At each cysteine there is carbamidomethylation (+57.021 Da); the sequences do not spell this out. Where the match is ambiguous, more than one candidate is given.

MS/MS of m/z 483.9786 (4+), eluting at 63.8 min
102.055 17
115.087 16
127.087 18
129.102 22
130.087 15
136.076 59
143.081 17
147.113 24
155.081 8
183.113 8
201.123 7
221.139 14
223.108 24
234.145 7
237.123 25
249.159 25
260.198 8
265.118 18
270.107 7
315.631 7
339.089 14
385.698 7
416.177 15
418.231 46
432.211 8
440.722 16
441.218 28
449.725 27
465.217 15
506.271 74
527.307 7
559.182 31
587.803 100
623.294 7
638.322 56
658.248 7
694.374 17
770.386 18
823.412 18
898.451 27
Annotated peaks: 147.113 [y1], 527.307 [y4], 770.386 [y6], 385.698 [y6^2], 898.451 [y7], 449.725 [y7^2], 506.271 [y8^2], 587.803 [y9^2], 638.322 [y10^2], 155.081 [b2], 270.107 [b3], 559.182 [b5], 658.248 [b6], 129.102 [y1-18], 130.087 [y1-17], 440.722 [y7-18^2], 441.218 [y7-17^2], 127.087 [a2], 183.113 [internal-VT-18], 201.123 [internal-VT], 237.123 [internal-TY-28], 265.118 [internal-TY], 102.055 [immonium E], 136.076 [immonium Y]
ID: GPDECVTYIQNEHSRK
Posterior probability: 0.99
Modifications: only the fixed ones
Calculated monoisotopic mass: 1931.8796 Da
Matched intensity: 71%
Bond coverage: 10 of 15
From protein: Alpha-N-acetylgalactosaminide alpha-2,6-sialyltransferase 6 (ST6GALNAC6, Q969X2)
Location: 288-303
Residues the ladder does not order: G1-P2, E4-C5, N11-E12, H13-R15

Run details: This sample is of Homo sapiens origin. Experimental condition: material: colorectal tissue, microdissected cells (FFPE); clinical group: normal mucosa. Digestion was done with trypsin. Method used for fragmentation: HCD.